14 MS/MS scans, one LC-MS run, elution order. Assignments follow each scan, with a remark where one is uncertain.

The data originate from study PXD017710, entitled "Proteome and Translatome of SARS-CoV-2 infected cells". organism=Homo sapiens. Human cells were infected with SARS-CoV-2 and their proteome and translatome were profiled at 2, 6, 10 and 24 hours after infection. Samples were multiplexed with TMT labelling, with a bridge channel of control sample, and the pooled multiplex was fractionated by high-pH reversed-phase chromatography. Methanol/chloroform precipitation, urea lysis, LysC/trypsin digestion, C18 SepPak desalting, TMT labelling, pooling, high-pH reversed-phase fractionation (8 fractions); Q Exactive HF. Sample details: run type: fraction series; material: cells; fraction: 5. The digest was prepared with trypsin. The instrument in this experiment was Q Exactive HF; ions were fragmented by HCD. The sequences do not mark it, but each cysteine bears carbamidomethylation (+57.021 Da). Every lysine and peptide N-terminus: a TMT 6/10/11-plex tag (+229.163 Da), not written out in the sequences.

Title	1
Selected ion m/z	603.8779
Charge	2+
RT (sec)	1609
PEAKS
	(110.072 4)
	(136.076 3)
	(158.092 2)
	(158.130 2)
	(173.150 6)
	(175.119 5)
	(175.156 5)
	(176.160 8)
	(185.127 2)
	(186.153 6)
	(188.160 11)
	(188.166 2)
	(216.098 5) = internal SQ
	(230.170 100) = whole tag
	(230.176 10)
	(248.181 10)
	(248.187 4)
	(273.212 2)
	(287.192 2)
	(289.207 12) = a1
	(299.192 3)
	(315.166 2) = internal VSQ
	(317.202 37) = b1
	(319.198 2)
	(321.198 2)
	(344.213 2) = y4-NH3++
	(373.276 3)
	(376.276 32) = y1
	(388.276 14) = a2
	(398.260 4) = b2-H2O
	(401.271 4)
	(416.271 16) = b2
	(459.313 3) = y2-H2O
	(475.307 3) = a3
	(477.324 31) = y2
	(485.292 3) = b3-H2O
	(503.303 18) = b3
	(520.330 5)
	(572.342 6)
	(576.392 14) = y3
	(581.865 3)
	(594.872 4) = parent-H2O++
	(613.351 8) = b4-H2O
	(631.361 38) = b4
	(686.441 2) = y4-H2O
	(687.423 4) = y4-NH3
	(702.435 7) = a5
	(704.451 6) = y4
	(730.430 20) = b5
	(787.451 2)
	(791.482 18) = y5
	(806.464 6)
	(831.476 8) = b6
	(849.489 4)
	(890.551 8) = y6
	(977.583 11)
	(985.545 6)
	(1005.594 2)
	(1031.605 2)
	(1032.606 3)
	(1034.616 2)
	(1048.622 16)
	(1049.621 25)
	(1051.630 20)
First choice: SVSQVTK - confident
Calculated monoisotopic mass: 1205.7385 Da

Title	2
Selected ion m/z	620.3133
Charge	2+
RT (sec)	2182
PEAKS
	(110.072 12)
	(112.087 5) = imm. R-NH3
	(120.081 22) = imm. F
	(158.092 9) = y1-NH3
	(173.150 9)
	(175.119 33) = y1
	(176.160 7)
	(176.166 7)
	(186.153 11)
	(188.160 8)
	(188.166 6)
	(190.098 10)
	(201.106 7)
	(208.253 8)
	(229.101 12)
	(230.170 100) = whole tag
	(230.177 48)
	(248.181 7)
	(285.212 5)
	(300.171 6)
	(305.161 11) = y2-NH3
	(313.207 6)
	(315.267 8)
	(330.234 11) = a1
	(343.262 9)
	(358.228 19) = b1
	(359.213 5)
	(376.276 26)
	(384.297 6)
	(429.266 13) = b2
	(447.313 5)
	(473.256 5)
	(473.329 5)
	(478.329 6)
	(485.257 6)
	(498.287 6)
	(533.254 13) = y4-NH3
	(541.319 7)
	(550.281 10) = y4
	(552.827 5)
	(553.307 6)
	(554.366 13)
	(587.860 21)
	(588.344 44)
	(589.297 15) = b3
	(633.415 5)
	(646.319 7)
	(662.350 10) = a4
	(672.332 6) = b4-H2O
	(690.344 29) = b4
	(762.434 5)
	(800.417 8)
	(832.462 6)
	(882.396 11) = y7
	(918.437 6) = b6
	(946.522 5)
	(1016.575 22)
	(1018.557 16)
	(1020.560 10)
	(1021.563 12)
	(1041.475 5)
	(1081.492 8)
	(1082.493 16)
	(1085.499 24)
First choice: QACTPMFR - confident
Calculated monoisotopic mass: 1238.6103 Da

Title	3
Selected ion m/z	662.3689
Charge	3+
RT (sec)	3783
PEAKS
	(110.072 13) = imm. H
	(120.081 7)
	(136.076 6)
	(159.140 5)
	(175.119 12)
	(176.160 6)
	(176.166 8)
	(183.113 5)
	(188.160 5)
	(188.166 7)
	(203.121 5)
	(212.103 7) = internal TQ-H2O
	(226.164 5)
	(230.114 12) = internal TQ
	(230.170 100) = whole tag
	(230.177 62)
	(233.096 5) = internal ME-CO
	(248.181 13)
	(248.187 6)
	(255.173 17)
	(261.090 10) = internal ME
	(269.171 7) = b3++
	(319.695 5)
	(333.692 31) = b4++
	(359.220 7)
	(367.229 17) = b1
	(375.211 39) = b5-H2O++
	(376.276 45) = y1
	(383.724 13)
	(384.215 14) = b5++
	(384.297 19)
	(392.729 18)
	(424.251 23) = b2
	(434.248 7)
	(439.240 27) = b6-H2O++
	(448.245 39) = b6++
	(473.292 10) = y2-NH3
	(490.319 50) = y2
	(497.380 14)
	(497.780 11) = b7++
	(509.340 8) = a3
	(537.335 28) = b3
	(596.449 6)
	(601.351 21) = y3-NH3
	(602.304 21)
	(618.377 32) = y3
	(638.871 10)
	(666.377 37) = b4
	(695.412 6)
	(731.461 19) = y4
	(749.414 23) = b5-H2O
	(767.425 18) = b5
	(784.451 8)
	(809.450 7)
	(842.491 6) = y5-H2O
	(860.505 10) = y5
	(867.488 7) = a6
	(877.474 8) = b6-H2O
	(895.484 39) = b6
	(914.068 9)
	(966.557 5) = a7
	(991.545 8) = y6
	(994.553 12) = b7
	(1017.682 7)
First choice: HGLETQVMELQNK - confident
Calculated monoisotopic mass: 1984.0817 Da

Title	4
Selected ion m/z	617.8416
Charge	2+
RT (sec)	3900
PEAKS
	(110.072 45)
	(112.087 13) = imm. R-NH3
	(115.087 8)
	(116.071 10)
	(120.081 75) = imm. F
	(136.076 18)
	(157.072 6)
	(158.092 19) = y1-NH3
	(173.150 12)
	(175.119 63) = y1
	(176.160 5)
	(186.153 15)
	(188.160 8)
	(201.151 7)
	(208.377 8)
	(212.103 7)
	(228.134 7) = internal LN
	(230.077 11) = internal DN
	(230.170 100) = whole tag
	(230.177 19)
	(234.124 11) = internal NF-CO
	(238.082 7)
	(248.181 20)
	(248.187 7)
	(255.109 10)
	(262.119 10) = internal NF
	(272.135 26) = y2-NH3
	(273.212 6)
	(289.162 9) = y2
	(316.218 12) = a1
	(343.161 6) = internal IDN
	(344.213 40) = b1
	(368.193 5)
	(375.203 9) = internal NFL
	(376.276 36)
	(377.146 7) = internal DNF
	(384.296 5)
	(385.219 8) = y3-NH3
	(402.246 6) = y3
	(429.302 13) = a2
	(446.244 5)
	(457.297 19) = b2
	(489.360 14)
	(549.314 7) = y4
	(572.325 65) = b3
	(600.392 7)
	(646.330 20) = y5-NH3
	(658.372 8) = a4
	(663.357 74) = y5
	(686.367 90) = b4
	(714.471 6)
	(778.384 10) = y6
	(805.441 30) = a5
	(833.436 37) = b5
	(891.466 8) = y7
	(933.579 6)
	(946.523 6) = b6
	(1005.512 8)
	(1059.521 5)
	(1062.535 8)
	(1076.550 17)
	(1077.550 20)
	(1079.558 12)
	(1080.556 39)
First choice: NIDNFLNR - confident
Calculated monoisotopic mass: 1233.6669 Da

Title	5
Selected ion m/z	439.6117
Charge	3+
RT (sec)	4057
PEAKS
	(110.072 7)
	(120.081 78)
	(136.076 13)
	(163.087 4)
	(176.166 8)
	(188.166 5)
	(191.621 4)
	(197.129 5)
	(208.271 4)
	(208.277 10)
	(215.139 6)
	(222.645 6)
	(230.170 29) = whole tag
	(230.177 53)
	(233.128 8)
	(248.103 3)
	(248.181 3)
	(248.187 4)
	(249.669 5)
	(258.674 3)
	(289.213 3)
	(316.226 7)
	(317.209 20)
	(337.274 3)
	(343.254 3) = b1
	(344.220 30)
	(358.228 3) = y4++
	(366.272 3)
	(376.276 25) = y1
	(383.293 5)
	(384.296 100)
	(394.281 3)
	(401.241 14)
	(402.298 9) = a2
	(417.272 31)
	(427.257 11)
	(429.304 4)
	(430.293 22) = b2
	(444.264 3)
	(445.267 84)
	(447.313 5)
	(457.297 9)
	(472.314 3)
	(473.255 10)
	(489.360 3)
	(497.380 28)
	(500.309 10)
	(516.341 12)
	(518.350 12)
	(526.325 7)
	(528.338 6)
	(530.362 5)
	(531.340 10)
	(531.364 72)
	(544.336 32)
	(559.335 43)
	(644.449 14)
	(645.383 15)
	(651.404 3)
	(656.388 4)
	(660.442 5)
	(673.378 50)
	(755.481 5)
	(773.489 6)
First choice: LSATLPEK - possible

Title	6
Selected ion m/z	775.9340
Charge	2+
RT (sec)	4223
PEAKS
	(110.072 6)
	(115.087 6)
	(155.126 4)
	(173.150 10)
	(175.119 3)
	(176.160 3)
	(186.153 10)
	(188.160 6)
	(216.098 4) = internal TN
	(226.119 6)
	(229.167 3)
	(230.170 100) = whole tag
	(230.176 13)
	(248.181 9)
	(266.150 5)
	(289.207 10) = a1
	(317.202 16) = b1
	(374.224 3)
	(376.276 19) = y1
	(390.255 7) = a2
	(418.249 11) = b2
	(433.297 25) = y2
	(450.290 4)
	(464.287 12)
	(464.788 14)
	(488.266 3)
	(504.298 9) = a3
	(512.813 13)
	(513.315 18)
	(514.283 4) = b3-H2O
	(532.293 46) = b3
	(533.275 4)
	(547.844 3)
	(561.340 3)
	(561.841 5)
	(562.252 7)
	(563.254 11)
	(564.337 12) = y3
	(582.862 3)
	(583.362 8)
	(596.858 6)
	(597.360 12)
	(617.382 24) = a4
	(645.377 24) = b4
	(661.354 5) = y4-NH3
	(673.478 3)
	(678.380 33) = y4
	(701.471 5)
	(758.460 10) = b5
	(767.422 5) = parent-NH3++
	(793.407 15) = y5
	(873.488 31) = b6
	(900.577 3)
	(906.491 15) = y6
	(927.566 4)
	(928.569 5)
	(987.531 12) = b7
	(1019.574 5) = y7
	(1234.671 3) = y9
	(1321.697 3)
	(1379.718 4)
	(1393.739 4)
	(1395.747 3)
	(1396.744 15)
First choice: STNILDNMGK - confident
Calculated monoisotopic mass: 1549.8540 Da

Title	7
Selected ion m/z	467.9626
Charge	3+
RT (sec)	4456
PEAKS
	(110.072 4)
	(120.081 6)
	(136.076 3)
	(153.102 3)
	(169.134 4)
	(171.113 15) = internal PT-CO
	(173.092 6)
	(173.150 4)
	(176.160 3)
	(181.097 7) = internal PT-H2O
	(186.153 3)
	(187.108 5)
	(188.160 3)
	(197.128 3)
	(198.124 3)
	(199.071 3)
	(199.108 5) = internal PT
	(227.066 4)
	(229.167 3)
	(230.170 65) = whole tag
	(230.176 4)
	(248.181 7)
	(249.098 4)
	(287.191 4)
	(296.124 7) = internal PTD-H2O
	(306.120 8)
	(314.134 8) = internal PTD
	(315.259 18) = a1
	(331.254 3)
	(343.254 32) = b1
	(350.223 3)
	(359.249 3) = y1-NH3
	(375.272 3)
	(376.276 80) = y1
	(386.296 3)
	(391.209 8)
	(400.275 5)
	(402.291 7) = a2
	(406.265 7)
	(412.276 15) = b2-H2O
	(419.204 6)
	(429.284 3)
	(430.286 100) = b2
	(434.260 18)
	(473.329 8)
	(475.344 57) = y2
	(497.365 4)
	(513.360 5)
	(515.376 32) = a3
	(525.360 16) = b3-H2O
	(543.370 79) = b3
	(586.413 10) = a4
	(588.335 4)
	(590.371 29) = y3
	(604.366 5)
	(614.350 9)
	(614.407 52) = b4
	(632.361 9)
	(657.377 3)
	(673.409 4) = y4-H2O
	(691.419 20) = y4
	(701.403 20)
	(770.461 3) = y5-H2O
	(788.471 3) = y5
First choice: ISLAPTDVK - confident
Calculated monoisotopic mass: 1400.8645 Da

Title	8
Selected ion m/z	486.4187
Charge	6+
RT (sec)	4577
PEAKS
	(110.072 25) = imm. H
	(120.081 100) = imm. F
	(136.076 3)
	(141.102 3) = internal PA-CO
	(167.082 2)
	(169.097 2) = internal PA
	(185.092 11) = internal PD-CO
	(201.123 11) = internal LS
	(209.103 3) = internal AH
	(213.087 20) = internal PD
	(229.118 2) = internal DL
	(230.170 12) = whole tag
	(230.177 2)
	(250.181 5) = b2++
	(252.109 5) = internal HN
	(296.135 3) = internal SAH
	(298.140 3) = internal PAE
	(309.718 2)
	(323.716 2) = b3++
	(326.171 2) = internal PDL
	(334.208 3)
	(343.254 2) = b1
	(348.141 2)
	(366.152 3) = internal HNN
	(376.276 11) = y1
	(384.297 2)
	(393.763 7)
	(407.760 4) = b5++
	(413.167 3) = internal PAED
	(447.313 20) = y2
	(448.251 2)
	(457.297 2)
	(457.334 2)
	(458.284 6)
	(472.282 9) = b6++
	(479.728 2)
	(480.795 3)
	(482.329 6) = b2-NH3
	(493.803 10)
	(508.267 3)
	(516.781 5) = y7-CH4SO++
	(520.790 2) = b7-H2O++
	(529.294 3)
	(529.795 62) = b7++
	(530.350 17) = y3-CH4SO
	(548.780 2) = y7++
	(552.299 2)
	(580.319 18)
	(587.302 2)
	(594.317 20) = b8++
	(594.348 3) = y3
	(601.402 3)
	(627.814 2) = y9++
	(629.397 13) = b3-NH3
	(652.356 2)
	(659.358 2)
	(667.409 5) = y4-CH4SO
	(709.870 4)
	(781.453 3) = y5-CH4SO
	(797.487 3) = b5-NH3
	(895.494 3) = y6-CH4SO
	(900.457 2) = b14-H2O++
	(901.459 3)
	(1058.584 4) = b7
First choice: LRFPAEDEFPDLSAHNNHM(ox)AK - confident
Calculated monoisotopic mass: 2912.4645 Da

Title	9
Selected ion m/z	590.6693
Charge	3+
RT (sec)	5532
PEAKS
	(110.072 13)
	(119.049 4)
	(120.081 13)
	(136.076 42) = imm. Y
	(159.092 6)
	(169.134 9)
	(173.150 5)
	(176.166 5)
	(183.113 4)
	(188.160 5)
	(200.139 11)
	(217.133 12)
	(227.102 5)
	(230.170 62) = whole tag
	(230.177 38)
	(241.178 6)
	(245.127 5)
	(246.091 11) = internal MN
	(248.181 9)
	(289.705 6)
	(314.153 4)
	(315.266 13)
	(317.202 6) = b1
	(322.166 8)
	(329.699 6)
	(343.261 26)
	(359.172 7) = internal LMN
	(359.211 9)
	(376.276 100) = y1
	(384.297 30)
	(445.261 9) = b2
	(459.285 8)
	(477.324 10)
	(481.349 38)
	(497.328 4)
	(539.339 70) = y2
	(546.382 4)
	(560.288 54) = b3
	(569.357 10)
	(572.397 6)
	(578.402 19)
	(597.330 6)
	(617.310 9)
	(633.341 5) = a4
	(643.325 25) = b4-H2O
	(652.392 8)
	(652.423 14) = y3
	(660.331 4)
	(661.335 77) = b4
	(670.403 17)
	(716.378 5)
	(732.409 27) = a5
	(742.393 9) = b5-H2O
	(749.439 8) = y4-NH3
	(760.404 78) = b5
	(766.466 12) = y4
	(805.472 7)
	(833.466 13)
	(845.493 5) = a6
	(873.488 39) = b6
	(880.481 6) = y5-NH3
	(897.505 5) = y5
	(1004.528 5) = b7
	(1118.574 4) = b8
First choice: SQDTVLMNLYK - confident
Calculated monoisotopic mass: 1768.9799 Da

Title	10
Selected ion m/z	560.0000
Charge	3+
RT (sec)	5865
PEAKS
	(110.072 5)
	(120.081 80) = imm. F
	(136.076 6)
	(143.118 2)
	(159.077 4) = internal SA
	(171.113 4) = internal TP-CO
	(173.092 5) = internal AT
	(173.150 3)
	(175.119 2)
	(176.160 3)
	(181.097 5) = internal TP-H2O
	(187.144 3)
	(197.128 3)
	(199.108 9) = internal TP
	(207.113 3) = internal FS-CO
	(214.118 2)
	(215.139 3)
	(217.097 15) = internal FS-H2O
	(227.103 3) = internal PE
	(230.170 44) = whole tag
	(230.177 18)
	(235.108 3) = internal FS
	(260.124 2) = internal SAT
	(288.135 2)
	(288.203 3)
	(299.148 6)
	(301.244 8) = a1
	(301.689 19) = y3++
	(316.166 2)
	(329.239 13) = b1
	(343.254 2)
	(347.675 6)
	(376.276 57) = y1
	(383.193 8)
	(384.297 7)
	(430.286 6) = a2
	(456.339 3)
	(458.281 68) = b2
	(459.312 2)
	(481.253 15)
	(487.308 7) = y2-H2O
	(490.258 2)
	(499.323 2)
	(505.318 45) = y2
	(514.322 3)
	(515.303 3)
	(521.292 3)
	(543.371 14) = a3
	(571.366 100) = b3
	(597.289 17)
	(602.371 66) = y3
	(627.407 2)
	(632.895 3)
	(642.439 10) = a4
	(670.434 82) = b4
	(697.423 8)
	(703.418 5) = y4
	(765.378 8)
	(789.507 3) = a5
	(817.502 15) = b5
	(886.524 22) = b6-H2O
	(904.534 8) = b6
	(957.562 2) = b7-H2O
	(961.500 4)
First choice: VELVFSATPEK - confident
Calculated monoisotopic mass: 1676.9755 Da

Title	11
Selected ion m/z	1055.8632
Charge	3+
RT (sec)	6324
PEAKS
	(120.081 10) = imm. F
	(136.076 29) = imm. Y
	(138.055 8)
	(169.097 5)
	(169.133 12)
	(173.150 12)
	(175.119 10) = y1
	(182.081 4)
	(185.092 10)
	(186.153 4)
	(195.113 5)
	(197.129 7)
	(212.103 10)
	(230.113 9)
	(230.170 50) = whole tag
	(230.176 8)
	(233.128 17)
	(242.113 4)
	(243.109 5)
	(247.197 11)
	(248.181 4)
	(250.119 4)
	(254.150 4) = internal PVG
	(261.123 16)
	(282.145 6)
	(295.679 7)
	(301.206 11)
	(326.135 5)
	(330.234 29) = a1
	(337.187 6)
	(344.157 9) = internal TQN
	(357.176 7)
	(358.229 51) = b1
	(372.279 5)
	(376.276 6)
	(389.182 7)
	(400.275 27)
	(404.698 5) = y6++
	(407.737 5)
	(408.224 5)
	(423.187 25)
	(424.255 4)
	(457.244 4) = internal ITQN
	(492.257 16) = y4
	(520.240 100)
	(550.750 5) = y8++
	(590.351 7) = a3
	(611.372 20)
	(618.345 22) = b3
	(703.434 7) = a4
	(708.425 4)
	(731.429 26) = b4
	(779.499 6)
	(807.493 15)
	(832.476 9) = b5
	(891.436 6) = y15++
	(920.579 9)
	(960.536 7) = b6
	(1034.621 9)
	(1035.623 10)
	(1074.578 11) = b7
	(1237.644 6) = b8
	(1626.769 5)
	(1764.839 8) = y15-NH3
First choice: QPYITQNYFPVGTVVEYECRPGYR - confident
Calculated monoisotopic mass: 3164.5592 Da

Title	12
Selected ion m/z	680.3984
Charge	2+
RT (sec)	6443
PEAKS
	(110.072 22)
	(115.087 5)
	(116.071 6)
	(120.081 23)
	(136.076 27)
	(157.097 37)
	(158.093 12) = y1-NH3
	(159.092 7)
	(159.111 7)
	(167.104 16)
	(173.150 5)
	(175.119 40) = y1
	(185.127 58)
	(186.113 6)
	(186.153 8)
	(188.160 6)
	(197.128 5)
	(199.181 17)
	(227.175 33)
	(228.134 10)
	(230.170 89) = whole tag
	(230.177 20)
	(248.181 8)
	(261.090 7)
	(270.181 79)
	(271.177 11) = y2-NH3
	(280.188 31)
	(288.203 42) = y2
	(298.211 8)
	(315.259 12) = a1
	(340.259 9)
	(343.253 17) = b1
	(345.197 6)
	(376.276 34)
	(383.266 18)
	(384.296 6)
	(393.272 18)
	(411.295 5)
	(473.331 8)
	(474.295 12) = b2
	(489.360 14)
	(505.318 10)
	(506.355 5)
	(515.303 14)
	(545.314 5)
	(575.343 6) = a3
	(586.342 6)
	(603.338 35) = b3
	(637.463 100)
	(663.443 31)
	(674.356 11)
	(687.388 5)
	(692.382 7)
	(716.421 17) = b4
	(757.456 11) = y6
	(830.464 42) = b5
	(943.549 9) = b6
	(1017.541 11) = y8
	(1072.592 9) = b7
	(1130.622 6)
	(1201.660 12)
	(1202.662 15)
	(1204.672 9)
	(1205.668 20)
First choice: LMELNLEIR - confident
Calculated monoisotopic mass: 1358.7795 Da

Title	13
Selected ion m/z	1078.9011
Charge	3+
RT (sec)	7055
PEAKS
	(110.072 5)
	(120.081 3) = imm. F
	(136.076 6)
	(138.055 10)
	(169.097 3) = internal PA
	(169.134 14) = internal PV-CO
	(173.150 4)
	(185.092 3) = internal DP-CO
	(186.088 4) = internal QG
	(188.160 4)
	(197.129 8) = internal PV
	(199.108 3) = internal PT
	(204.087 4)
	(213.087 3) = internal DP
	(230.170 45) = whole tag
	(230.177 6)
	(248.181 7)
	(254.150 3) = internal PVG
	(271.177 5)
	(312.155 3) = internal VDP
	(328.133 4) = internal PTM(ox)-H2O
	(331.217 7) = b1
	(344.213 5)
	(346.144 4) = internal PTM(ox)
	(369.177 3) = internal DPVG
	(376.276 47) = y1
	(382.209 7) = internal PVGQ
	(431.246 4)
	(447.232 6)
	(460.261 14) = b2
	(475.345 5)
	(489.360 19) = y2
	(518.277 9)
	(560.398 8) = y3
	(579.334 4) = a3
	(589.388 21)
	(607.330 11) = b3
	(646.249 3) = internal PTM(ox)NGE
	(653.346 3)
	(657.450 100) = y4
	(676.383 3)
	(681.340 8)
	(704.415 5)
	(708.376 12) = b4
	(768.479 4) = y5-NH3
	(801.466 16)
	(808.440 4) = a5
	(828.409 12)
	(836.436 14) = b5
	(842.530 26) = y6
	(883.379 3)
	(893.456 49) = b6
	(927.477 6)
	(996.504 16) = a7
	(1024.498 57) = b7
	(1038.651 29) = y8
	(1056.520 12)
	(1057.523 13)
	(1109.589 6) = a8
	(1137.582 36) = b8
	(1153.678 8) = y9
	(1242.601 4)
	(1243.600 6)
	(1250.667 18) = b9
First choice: TEFTQGMILPTM(ox)NGESVDPVGQPALK - confident
Calculated monoisotopic mass: 3233.6718 Da

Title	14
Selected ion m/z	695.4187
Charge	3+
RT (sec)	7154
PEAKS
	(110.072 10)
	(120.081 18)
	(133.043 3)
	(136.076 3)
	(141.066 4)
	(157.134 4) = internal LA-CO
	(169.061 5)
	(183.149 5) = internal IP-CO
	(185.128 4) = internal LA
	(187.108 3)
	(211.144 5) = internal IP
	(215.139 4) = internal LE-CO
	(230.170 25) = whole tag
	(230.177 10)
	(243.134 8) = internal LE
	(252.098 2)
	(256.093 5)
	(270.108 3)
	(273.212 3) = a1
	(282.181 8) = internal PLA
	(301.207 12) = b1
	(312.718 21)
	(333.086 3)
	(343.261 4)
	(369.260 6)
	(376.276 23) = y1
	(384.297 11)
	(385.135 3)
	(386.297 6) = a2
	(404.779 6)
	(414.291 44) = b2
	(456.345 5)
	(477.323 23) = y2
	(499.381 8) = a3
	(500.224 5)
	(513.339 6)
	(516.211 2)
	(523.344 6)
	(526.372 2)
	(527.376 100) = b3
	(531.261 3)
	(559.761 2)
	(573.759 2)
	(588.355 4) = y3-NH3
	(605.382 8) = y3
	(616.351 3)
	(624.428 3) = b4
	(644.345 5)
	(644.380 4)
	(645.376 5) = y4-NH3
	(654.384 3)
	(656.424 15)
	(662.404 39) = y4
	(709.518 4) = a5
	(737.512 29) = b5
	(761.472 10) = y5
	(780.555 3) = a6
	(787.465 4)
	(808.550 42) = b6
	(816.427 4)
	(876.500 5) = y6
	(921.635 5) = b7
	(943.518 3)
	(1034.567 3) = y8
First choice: ALIPLALEGTDVGQTK - confident
Calculated monoisotopic mass: 2083.2295 Da